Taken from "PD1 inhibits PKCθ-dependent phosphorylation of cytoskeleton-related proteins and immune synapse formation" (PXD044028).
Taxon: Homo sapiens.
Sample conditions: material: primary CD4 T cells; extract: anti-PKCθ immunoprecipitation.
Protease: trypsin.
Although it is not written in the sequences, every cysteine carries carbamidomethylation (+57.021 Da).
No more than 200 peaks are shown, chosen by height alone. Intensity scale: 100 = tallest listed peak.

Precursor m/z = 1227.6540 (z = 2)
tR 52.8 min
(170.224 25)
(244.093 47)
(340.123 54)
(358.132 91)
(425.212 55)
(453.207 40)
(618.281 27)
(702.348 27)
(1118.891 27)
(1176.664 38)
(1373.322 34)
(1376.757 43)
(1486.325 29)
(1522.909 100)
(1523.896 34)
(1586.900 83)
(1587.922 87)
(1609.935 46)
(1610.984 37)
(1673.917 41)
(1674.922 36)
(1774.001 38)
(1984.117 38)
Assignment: ENNIFYSPISITSALGM(ox)VLLGAK
ID confidence: good
Next best: none in contention
Molecular formula: C111H180N26O34S
Backbone bonds with an ion: 8 of 22
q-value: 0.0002
Neutral mass: 2453.293 Da
Stretches of unproven order: E1-N2, P8-I9, S10-I11, T12-K23
Fragment assignments: 1176.664: y12, 1376.757: y14, 1586.900: y16, 1673.917: y17, 1984.117: y19, 244.093: b2, 358.132: b3, 618.281: b5, 1522.909: y16-64, 1609.935: y17-64, 340.123: b3-18, 453.207: b4-18, 1674.922: y17 M+1